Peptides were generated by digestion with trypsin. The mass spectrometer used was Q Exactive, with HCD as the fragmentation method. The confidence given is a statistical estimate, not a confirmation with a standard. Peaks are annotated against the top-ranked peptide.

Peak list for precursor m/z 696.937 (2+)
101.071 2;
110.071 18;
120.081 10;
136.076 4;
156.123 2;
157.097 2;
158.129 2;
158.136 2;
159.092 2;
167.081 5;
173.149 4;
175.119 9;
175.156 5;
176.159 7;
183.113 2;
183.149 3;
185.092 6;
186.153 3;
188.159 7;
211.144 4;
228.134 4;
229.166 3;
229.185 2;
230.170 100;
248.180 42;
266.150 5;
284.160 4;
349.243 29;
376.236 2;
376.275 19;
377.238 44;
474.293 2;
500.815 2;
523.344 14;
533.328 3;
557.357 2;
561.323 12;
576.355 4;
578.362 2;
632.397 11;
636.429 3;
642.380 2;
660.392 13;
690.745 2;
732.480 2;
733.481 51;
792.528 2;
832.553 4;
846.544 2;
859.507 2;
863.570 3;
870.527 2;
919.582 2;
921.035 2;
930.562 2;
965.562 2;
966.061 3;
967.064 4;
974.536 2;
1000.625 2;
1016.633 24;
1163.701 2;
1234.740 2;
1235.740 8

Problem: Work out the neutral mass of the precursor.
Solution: The expression (m/z − 1.00728) × 2 evaluates to 1391.859 Da.

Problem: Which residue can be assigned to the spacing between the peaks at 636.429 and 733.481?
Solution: With a residue mass of 97.053, proline (P) matches the gap of 97.052.

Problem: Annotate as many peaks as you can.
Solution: [(120.08, "Imm-F"), (157.10, "int(PS-CO)"), (167.08, "int(PS-H2O)"), (183.15, "int(PL-CO)"), (185.09, "int(PS)"), (211.14, "int(PL)"), (230.17, "cleaved tag"), (266.15, "int(PSV-H2O)"), (284.16, "int(PSV)"), (349.24, "a1"), (376.28, "y1"), (377.24, "b1"), (474.29, "b2"), (523.34, "y2"), (533.33, "a3"), (561.32, "b3"), (632.40, "a4"), (636.43, "y3"), (642.38, "b4-H2O"), (660.39, "b4"), (733.48, "y4"), (832.55, "y5"), (870.53, "b6"), (919.58, "y6"), (1016.63, "y7")]

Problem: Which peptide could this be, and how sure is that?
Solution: [+229.1629]-FPSVPLFK[+229.1629] (firm)

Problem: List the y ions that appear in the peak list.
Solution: y1, y2, y3, y4, y5, y6 and y7.